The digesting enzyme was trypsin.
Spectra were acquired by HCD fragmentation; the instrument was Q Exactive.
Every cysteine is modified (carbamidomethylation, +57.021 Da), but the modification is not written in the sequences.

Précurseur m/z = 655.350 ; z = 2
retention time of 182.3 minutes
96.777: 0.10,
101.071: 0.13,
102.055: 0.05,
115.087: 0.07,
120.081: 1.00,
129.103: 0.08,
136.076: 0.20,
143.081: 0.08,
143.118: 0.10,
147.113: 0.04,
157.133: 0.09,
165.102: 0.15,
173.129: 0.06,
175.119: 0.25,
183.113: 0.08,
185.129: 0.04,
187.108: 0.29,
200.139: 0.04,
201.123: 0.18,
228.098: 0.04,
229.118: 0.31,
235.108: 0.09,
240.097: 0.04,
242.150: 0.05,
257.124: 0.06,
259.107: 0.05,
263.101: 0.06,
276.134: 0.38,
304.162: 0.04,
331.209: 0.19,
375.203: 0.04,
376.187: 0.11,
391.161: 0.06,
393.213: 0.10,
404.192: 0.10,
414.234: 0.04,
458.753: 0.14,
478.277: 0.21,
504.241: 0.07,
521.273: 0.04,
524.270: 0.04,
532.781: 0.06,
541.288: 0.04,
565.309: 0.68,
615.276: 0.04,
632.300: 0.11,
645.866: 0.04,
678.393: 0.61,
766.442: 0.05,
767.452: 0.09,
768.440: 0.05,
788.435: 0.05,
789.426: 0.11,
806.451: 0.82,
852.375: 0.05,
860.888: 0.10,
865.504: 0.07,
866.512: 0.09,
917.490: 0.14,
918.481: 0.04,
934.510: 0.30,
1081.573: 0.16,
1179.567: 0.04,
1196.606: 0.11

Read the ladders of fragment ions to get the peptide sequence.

Neutral mass 1308.685 Da (precursor m/z 655.350, 2+).

Start at 19.018 (water plus a proton) and follow the y series from the C-terminus:
y1 175.119: +156.101 = R
y? 331.209: +156.090 = a gap that could be R, or G + V
y? 478.277: +147.068 = F
y? 565.309: +87.032 = S
y? 678.393: +113.084 = L/I
y? 806.451: +128.058 = Q
y? 934.510: +128.059 = Q
y? 1081.573: +147.063 = F
y? 1196.606: +115.033 = D
Difference between MH+ and the last y ion: 113.09 = L/I

b ladder, starting at 1.007 for a proton, read from the N-terminus:
b2 229.118: +228.111 = a gap that could be D + L/I, or E + V, or M + P
b3 376.187: +147.069 = F
b4 504.241: +128.054 = Q
b5 632.300: +128.059 = Q

Combined: LDFQQLSF(156.090 Da)R. These steps give only the mass of each gap. L stands for leucine or isoleucine, which have the same mass.

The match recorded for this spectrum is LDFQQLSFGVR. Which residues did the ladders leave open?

GV weighs 156.090, for the gap of 156.090.
Whole peptide: calculated 1308.683 Da, measured 1308.685.

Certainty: very strong
Ion assignments: 120.081 is Imm-F; 806.451 is y7; 565.309 is y5; 678.393 is y6; 276.134 is internal FQ; 229.118 is b2; 934.510 is y8; 175.119 is y1; 478.277 is y4; 331.209 is y3; 201.123 is a2; 1081.573 is y9; 458.753 is y8-H2O++; 917.490 is y8-NH3; 101.071 is Imm-Q; 1196.606 is y10; 376.187 is b3; 789.426 is y7-NH3; 632.300 is b5; 404.192 is internal FQQ; 235.108 is internal SF; 504.241 is b4; 532.781 is y9-NH3++; 391.161 is internal DFQ; 257.124 is internal QQ; 263.101 is internal DF; 242.150 is internal QL; 788.435 is y7-H2O; 615.276 is b5-NH3; 541.288 is y9++